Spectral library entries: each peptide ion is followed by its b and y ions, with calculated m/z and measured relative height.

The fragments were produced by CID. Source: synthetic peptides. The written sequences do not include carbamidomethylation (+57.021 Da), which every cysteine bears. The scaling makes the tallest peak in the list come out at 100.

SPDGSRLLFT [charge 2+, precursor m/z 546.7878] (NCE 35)
m=185.092 i=3 (b2+),
m=267.134 i=38 (y2+),
m=300.119 i=6 (b3+),
m=357.140 i=3 (b4+),
m=380.218 i=2 (y3+),
m=413.725 i=16 (b8++),
m=444.173 i=5 (b5+),
m=454.745 i=2 (y8++),
m=487.259 i=100 (b9++),
m=493.302 i=2 (y4+),
m=503.272 i=21 (y9++),
m=600.274 i=7 (b6+),
m=649.403 i=4 (y5+),
m=713.358 i=12 (b7+),
m=736.435 i=3 (y6+),
m=793.457 i=11 (y7+),
m=826.442 i=79 (b8+),
m=908.484 i=12 (y8+),
m=973.510 i=19 (b9+)

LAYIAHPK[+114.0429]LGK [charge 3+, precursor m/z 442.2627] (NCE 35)
m=185.128 i=7 (b2+),
m=328.708 i=2 (y5++),
m=348.192 i=1 (b3+),
m=432.756 i=4 (y7++),
m=489.298 i=5 (y8++),
m=570.830 i=100 (y9++),
m=606.348 i=11 (y10++),
m=656.409 i=2 (y5+)

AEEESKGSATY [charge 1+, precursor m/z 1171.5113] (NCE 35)
m=330.130 i=6 (b3+),
m=354.166 i=8 (y3+),
m=441.198 i=23 (y4+),
m=459.172 i=37 (b4+),
m=498.219 i=12 (y5+),
m=546.204 i=56 (b5+),
m=626.314 i=60 (y6+),
m=674.299 i=46 (b6+),
m=713.346 i=100 (y7+),
m=731.321 i=63 (b7+),
m=818.353 i=75 (b8+),
m=842.389 i=23 (y8+),
m=889.390 i=100 (b9+),
m=971.432 i=35 (y9+),
m=990.437 i=46 (b10+),
m=1100.474 i=8 (y10+)

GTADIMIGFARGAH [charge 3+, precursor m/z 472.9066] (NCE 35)
m=156.077 i=1 (y1+),
m=159.076 i=7 (b2+),
m=227.114 i=1 (y2+),
m=230.114 i=3 (b3+),
m=284.135 i=2 (y3+),
m=329.675 i=8 (y6++),
m=345.140 i=6 (b4+),
m=358.185 i=19 (y7++),
m=414.727 i=20 (y8++),
m=440.236 i=7 (y4+),
m=458.225 i=17 (b5+),
m=480.248 i=22 (y9++),
m=511.274 i=2 (y5+),
m=536.790 i=37 (y10++),
m=589.265 i=2 (b6+),
m=594.303 i=62 (y11++),
m=595.803 i=9 (b12++),
m=629.822 i=100 (y12++),
m=658.342 i=2 (y6+),
m=680.346 i=10 (y13++),
m=702.349 i=2 (b7+),
m=715.363 i=7 (y7+),
m=759.371 i=2 (b8+)

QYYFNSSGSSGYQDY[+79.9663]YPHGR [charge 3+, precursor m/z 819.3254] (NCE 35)
m=233.630 i=1 (y4++),
m=292.129 i=3 (b2+),
m=315.161 i=3 (y5++),
m=369.199 i=3 (y3+),
m=436.676 i=11 (y6++),
m=455.193 i=5 (b3+),
m=466.252 i=29 (y4+),
m=494.190 i=10 (y7++),
m=558.219 i=10 (y8++),
m=602.261 i=2 (b4+),
m=629.315 i=18 (y5+),
m=639.751 i=9 (y9++),
m=668.261 i=27 (y10++),
m=711.777 i=100 (y11++),
m=716.304 i=6 (b5+),
m=755.293 i=18 (y12++),
m=783.804 i=28 (y13++),
m=803.336 i=12 (b6+),
m=827.320 i=11 (y14++),
m=870.836 i=51 (y15++),
m=872.345 i=22 (y6+),
m=890.368 i=1 (b7+),
m=927.858 i=56 (y16++),
m=947.389 i=3 (b8+),
m=987.372 i=23 (y7+),
m=1001.392 i=46 (y17++),
m=1034.421 i=3 (b9+),
m=1082.923 i=47 (y18++),
m=1112.918 i=5 (b18++),
m=1115.431 i=4 (y8+),
m=1141.429 i=2 (b19++),
m=1164.455 i=3 (y19++),
m=1178.475 i=1 (b11+),
m=1278.494 i=2 (y9+),
m=1335.515 i=2 (y10+),
m=1566.601 i=2 (y13+)

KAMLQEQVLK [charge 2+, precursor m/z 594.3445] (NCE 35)
m=200.139 i=4 (b2+),
m=260.197 i=20 (y2+),
m=331.180 i=6 (b3+),
m=351.186 i=1 (b6++),
m=359.265 i=9 (y3+),
m=415.215 i=6 (b7++),
m=429.258 i=4 (y7++),
m=444.264 i=19 (b4+),
m=464.750 i=6 (b8++),
m=487.324 i=28 (y4+),
m=494.778 i=4 (y8++),
m=521.292 i=3 (b9++),
m=530.297 i=6 (y9++),
m=572.323 i=16 (b5+),
m=616.366 i=25 (y5+),
m=701.365 i=17 (b6+),
m=744.425 i=48 (y6+),
m=829.424 i=19 (b7+),
m=857.509 i=48 (y7+),
m=928.492 i=58 (b8+),
m=988.550 i=72 (y8+),
m=1041.576 i=57 (b9+),
m=1059.587 i=100 (y9+)

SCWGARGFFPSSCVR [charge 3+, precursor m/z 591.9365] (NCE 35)
m=175.119 i=2 (y1+),
m=217.613 i=2 (y3++),
m=248.070 i=12 (b2+),
m=261.129 i=1 (y4++),
m=304.645 i=4 (y5++),
m=353.171 i=36 (y6++),
m=359.658 i=2 (b6++),
m=388.169 i=1 (b7++),
m=426.705 i=18 (y7++),
m=434.149 i=7 (b3+),
m=461.703 i=10 (b8++),
m=491.171 i=37 (b4+),
m=500.239 i=3 (y8++),
m=521.250 i=25 (y4+),
m=528.750 i=4 (y9++),
m=535.237 i=47 (b9++),
m=562.208 i=2 (b5+),
m=583.764 i=21 (b10++),
m=606.801 i=2 (y10++),
m=608.282 i=7 (y5+),
m=627.280 i=3 (b11++),
m=642.319 i=5 (y11++),
m=670.830 i=30 (y12++),
m=705.335 i=53 (y6+),
m=718.309 i=3 (b6+),
m=750.811 i=2 (b13++),
m=763.870 i=100 (y13++),
m=800.345 i=5 (b14++),
m=843.885 i=4 (y14++),
m=852.403 i=7 (y7+),
m=922.399 i=11 (b8+),
m=1069.467 i=19 (b9+)

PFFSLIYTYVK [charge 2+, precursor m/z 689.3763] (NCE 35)
m=245.128 i=32 (b2+),
m=246.181 i=8 (y2+),
m=337.181 i=1 (y5++),
m=392.197 i=20 (b3+),
m=393.723 i=7 (y6++),
m=409.245 i=18 (y3+),
m=450.265 i=1 (y7++),
m=479.229 i=15 (b4+),
m=510.292 i=27 (y4+),
m=567.316 i=8 (y9++),
m=592.313 i=36 (b5+),
m=640.850 i=12 (y10++),
m=673.356 i=84 (y5+),
m=705.397 i=27 (b6+),
m=786.440 i=88 (y6+),
m=868.460 i=18 (b7+),
m=899.524 i=31 (y7+),
m=969.508 i=12 (b8+),
m=986.556 i=53 (y8+),
m=1132.571 i=4 (b9+),
m=1133.624 i=100 (y9+),
m=1231.640 i=15 (b10+),
m=1280.693 i=8 (y10+)

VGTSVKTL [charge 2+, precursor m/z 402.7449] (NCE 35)
m=132.102 i=25 (y1+),
m=157.097 i=50 (b2+),
m=233.150 i=25 (y2+),
m=258.145 i=25 (b3+),
m=324.700 i=100 (y6++),
m=337.198 i=25 (b7++),
m=361.245 i=50 (y3+),
m=460.313 i=50 (y4+),
m=547.345 i=100 (y5+),
m=648.393 i=100 (y6+),
m=673.388 i=50 (b7+),
m=705.414 i=75 (y7+)

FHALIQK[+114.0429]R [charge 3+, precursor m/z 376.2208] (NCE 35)
m=175.119 i=17 (y1+),
m=209.132 i=4 (y2++),
m=273.161 i=12 (y3++),
m=285.135 i=61 (b2+),
m=291.674 i=14 (b5++),
m=329.703 i=25 (y4++),
m=356.172 i=33 (b3+),
m=386.245 i=8 (y5++),
m=417.257 i=100 (y2+),
m=421.764 i=64 (y6++),
m=469.256 i=85 (b4+),
m=476.772 i=13 (b7++),
m=490.293 i=20 (y7++),
m=545.315 i=78 (y3+),
m=582.340 i=51 (b5+),
m=658.399 i=10 (y4+),
m=710.398 i=5 (b6+)

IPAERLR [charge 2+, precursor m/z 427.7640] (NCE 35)
m=175.119 i=7 (y1+),
m=211.144 i=2 (b2+),
m=287.177 i=1 (y4++),
m=288.203 i=3 (y2+),
m=322.696 i=4 (y5++),
m=371.222 i=100 (y6++),
m=411.224 i=5 (b4+),
m=444.304 i=7 (y3+),
m=567.325 i=5 (b5+),
m=573.347 i=3 (y4+),
m=644.384 i=7 (y5+),
m=680.409 i=5 (b6+),
m=741.437 i=5 (y6+)

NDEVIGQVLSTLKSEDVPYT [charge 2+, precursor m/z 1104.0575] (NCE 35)
m=359.120 i=1 (b3+),
m=380.182 i=49 (y3+),
m=458.188 i=2 (b4+),
m=479.250 i=3 (y4+),
m=571.272 i=4 (b5+),
m=628.294 i=3 (b6+),
m=726.385 i=2 (y13++),
m=742.901 i=2 (b14++),
m=756.352 i=6 (b7+),
m=807.423 i=2 (b15++),
m=810.352 i=3 (y7+),
m=818.925 i=2 (y15++),
m=855.421 i=6 (b8+),
m=864.936 i=3 (b16++),
m=875.467 i=3 (y16++),
m=914.470 i=10 (b17++),
m=925.001 i=1 (y17++),
m=938.447 i=15 (y8+),
m=962.997 i=3 (b18++),
m=968.505 i=16 (b9+),
m=989.523 i=4 (y18++),
m=1044.528 i=27 (b19++),
m=1047.036 i=5 (y19++),
m=1051.531 i=12 (y9+),
m=1055.537 i=18 (b10+),
m=1152.578 i=6 (y10+),
m=1156.584 i=4 (b11+),
m=1239.610 i=9 (y11+),
m=1269.668 i=3 (b12+),
m=1352.694 i=3 (y12+),
m=1397.763 i=2 (b13+),
m=1451.763 i=2 (y13+),
m=1613.838 i=3 (b15+),
m=1636.843 i=3 (y15+),
m=1728.865 i=8 (b16+),
m=1827.933 i=100 (b17+)